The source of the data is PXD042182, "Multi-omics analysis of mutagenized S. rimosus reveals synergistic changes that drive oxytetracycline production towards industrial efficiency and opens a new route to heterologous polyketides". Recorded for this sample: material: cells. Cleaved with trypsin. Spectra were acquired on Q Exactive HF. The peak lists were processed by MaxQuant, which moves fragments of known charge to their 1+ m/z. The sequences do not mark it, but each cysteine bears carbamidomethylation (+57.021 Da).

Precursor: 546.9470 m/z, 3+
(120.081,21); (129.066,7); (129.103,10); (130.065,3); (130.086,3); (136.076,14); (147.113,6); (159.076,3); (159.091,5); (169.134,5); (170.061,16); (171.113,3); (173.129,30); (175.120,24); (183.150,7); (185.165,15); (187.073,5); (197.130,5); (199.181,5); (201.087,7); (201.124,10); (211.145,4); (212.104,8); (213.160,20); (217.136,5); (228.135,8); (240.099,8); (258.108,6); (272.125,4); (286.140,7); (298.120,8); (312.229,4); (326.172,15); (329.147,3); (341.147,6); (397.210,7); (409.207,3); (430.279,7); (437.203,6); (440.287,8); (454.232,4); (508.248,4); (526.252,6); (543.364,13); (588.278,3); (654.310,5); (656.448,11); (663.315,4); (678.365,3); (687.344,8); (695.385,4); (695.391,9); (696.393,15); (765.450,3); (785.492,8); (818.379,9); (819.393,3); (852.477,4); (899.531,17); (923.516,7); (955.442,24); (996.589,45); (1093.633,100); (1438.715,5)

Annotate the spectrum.
175.120 (y1+), 588.278 (y5+), 687.344 (y6+), 818.379 (y7+), 955.442 (y8+), 663.315 (y12++), 1438.715 (y13+), 201.124 (b2+), 654.310 (y12-H2O++), 173.129 (a2+)

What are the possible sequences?
SLIGDVVHMVNSPDR
Confidence: 99%
Could also be: none